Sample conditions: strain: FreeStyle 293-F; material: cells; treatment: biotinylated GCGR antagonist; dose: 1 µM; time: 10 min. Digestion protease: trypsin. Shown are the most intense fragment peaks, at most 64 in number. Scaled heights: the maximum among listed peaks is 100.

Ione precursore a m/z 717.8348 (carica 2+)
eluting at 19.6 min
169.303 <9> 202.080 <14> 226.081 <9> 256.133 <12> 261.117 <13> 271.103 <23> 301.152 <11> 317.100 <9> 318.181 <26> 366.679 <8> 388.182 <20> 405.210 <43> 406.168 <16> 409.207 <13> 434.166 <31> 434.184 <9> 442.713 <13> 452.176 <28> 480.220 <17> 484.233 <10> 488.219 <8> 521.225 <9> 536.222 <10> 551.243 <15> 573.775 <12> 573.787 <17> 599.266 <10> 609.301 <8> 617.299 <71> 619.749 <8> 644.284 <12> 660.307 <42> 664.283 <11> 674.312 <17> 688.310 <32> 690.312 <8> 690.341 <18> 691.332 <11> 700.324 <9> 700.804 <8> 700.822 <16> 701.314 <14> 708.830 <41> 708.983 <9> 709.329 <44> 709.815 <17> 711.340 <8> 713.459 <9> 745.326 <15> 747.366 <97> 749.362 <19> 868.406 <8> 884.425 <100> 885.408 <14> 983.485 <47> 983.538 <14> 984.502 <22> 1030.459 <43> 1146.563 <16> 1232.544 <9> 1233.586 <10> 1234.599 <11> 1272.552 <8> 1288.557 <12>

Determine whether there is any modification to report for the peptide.
No reportable modification.

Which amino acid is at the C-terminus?
It is lysine (K).

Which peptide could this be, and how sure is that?
NSSYVHGGLDSNGK
Estimated probability: 99%

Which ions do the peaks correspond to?
318.181 = y(3); 405.210 = y(4); 690.341 = y(7); 747.366 = y(8); 884.425 = y(9); 442.713 = y(9)²⁺; 983.485 = y(10); 1146.563 = y(11); 573.775 = y(11)²⁺; 1233.586 = y(12); 617.299 = y(12)²⁺; 202.080 = b(2); 452.176 = b(4); 551.243 = b(5); 688.310 = b(6); 745.326 = b(7); 1030.459 = b(10); 1288.557 = b(13); 301.152 = y(3)-NH3; 388.182 = y(4)-NH3; 271.103 = b(3)-H2O; 434.166 = b(4)-H2O; 261.117 = a(3); 660.307 = a(6); 708.830 = prec-H2O²⁺; 709.329 = prec-NH3²⁺; 1234.599 = y(12)+i